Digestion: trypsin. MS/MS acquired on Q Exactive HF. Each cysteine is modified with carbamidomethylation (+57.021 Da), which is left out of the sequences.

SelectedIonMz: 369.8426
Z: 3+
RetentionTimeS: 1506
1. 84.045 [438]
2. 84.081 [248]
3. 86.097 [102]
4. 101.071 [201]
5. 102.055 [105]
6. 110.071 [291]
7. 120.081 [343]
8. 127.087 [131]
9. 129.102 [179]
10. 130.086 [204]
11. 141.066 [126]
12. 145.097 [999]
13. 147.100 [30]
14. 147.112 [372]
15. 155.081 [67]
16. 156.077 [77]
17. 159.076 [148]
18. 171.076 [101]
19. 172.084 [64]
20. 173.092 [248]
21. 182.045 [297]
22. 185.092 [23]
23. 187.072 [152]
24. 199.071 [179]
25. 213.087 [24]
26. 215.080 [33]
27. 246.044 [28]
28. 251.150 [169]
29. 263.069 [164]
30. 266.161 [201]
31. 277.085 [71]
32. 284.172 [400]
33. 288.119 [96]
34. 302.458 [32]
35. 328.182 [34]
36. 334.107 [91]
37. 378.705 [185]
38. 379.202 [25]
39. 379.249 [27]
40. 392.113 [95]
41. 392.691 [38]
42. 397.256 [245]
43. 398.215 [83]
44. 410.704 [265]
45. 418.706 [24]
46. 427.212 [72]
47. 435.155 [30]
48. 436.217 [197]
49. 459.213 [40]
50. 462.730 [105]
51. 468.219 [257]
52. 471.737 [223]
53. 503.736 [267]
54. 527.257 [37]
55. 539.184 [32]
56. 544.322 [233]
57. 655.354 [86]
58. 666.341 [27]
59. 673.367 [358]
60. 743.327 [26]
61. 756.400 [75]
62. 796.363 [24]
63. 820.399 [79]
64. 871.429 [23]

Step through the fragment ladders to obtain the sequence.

The precursor ion (m/z 369.8426, charge 3+) has a neutral mass of 1106.506 Da.

With water plus a proton (19.018) as the starting point, the y ladder from the C-terminus reads:
y1 147.112: +128.094 = K
y2 284.172: +137.060 = H
y3 397.256: +113.084 = L/I
y4 544.322: +147.066 = F
y5 673.367: +129.045 = E
y6 820.399: +147.032 = M(+15.99)
Beyond the last y ion, up to the whole peptide (MH+): 287.11 = tentatively T + W, order unknown

b ions, from the N-terminus, starting at a proton (1.007):
b2 173.092: +172.085 = tentatively A + T, order unknown
b3 288.119: +115.027 = D
b4 435.155: +147.036 = M(+15.99)

Result: {172.085}DM[+15.9949]EFLHK, incomplete where a mass is shown. Each L may be isoleucine.

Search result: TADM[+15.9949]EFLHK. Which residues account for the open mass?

172.085 Da is TA, whose residues add up to 172.085.
Whole peptide: calculated 1106.507 Da, measured 1106.506.

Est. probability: 0.99
Peak labels:
- 84.045: immonium E-18
- 84.081: immonium K-17
- 86.097: immonium L/I
- 102.055: immonium E
- 110.071: immonium H
- 120.081: immonium F
- 129.102: y1-18
- 130.086: y1-17
- 145.097: a2
- 147.112: y1
- 155.081: b2-18
- 159.076: int. AD-28
- 173.092: b2
- 187.072: int. AD
- 251.150: int. LH
- 263.069: int. DM[+15.9949]
- 266.161: y2-18
- 277.085: int. M[+15.9949]E
- 284.172: y2
- 288.119: b3
- 328.182: y5-18(2+)
- 334.107: int. ADM[+15.9949]
- 378.705: y6-64(2+)
- 392.113: int. DM[+15.9949]E
- 397.256: y3
- 410.704: y6(2+)
- 435.155: b4
- 436.217: y7-64(2+)
- 459.213: y7-18(2+)
- 468.219: y7(2+)
- 471.737: y8-64(2+)
- 503.736: y8(2+)
- 527.257: int. EFLH
- 539.184: int. DM[+15.9949]EF
- 544.322: y4
- 655.354: y5-18
- 673.367: y5
- 756.400: y6-64
- 820.399: y6
- 871.429: y7-64